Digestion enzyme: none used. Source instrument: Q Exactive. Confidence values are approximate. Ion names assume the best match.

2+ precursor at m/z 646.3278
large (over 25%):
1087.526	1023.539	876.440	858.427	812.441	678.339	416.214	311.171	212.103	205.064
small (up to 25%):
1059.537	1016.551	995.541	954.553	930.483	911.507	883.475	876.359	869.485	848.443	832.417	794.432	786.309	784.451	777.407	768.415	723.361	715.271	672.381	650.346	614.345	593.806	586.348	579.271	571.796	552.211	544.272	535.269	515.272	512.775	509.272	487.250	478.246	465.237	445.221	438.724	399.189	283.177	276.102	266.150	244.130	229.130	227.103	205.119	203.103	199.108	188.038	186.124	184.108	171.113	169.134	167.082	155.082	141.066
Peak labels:
- 876.440: b8
- 212.103: b3-CH4SO
- 812.441: b8-CH4SO
- 311.171: int(PNV)
- 1023.539: b10-CH4SO
- 858.427: b8-H2O
- 416.214: y4
- 678.339: b6
- 205.064: b2
- 579.271: b5
- 848.443: a8
- 650.346: a6
- 544.272: b10^2
- 399.189: y4-NH3
- 1016.551: y9
- 205.119: y2
- 515.272: b5-CH4SO
- 869.485: y8
- 276.102: b3
- 199.108: int(PT)
- 141.066: b2-CH4SO
- 614.345: b6-CH4SO
- 535.269: b10-H2O^2
- 593.806: b11^2
- 171.113: int(PT-CO)
- 509.272: int(PTPNV)
- 487.250: b9^2
- 438.724: b8^2
- 478.246: b9-H2O^2
Candidate peptides: {"GM[Oxidation]AFRVPTPNVS": "firm, 99%"}
Modified residues: oxidation on M2; Elemental formula: C56H90N16O17S; Mass error: +1.5 ppm; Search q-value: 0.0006; Precursor neutral mass: 1290.641 Da; Order not shown by the fragments: G1-M2, P7-T8